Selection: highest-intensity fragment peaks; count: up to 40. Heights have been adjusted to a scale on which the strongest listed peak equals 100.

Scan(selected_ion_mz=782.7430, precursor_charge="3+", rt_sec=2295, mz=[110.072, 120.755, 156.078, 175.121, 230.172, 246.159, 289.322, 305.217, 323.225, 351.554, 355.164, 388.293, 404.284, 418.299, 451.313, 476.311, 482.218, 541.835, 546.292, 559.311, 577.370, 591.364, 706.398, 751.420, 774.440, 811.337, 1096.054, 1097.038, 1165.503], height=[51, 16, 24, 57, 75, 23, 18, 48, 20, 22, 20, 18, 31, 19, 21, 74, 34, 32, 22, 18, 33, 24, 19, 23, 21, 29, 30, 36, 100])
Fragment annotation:
175.121 y1
482.218 y3
811.337 y6
1165.503 y9
404.284 b1
476.311 b3^2
541.835 b4^2
591.364 b5^2
355.164 int(PQE)
305.217 whole tag
Match: [+304.2071]-VK[+304.2071]DMVPQEAEEFC[+57.0215]R (confidence 0.99)
Precursor mass error: +2.8 ppm
Intensity explained: 47%
Protein match: Teneurin-4 (Tenm4, Q3UHK6)
Order not shown by the fragments: K2-D3, P6-E8, A9-E11, F12-C13

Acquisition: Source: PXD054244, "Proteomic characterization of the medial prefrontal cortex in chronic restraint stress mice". Species: Mus musculus. The sample: material: medial prefrontal cortex. The digesting enzyme was trypsin. The mass spectrometer was Orbitrap Fusion Lumos.